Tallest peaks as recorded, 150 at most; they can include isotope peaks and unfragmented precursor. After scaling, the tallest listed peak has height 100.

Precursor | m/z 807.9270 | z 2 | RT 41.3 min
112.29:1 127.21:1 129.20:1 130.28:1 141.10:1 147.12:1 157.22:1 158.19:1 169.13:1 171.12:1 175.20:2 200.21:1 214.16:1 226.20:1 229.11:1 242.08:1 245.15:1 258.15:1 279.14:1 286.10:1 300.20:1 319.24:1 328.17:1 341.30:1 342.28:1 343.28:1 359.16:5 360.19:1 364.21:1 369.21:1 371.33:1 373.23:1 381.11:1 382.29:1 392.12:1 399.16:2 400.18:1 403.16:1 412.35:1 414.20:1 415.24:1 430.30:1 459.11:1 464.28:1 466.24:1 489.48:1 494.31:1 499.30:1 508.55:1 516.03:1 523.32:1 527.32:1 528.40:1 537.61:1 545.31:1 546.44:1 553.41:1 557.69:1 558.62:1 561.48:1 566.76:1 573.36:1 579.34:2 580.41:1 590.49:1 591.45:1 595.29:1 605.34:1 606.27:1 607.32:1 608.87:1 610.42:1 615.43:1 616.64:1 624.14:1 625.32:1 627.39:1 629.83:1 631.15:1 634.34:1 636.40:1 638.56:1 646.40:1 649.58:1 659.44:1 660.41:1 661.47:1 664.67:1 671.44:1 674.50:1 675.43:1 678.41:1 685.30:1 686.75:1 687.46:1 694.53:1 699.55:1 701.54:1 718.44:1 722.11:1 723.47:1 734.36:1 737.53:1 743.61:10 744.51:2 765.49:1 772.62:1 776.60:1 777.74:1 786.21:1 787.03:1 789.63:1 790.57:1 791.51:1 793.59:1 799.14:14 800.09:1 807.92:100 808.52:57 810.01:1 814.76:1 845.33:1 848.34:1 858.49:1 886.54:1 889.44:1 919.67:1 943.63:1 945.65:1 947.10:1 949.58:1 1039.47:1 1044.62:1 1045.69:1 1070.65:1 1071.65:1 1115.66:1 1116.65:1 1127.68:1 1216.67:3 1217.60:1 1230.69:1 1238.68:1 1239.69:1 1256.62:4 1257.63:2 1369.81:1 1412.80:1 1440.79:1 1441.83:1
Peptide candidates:
1. ELRPGLTSSEADLAR (99%)
Modified residues: none
Elemental formula: C67H115N21O25
Precursor error: +1.3 ppm
Neutral mass: 1613.839 Da
Residues whose order the peaks leave open: L2-R3, P4-L6, A11-D12
Peaks accounted for: 175.20 y(1); 359.16 y(3); 545.31 y(5); 674.50 y(6); 848.34 y(8); 949.58 y(9); 1216.67 y(12); 608.87 y(12)^2; 743.61 y(14)^2; 399.16 b(3); 1070.65 b(10); 1256.62 b(12); 1369.81 b(13); 1440.79 b(14); 157.22 y(1)-H2O; 158.19 y(1)-NH3; 229.11 y(2)-NH3; 341.30 y(3)-H2O; 342.28 y(3)-NH3; 527.32 y(5)-H2O; 1238.68 b(12)-H2O; 371.33 a(3); 799.14 precursor-H2O^2; 360.19 y(3)+i; 400.18 b(3)+i; 546.44 y(5)+i; 1071.65 b(10)+i; 1217.60 y(12)+i; 1239.69 b(12)-H2O+i; 1257.63 b(12)+i; 1441.83 b(14)+i

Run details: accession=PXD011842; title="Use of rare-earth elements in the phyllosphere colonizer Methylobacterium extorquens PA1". Sampled organism(s): Methylorubrum extorquens PA1. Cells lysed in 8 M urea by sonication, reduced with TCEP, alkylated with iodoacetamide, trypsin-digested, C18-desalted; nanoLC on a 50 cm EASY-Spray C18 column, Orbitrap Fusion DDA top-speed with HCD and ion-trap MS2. Sample conditions: strain: PA1; material: bacterial cells. Protease: trypsin. Acquisition: HCD on Orbitrap Fusion. Fragment tolerance: 0.5 m/z.